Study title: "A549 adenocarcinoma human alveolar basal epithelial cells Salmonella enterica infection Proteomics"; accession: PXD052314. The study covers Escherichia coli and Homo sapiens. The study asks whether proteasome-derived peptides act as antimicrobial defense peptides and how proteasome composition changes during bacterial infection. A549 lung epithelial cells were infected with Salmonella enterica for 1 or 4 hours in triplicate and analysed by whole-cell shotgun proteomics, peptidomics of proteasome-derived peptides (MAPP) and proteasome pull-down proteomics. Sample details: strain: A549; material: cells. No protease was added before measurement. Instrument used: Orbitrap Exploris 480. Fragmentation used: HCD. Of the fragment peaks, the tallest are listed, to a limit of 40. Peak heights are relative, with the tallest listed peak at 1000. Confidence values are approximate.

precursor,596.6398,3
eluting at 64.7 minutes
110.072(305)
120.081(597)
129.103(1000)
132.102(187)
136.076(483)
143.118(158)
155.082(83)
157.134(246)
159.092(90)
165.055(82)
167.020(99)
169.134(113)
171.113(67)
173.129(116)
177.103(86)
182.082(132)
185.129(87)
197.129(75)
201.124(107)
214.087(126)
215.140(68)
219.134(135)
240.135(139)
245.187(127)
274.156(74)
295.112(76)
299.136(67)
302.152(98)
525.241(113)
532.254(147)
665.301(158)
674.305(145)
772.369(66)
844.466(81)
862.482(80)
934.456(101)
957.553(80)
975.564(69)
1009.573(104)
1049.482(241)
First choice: HREEPWVDPNSPVLL
Chance of being right: 0.90
Competing matches: none
Formula: C81H122N22O24; Theoretical neutral mass: 1786.9002 Da; Backbone bonds with an ion: 5 of 14; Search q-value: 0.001; Order taken from the database: H1-V7, P9-S11, P12-V13
Labelled peaks:
110.072 immonium H
132.102 y1
159.092 immonium W
245.187 y2
299.136 PNS internal
525.241 b8++
665.301 b11-H2O++
674.305 b11++
772.369 b13++
934.456 b7
1049.482 b8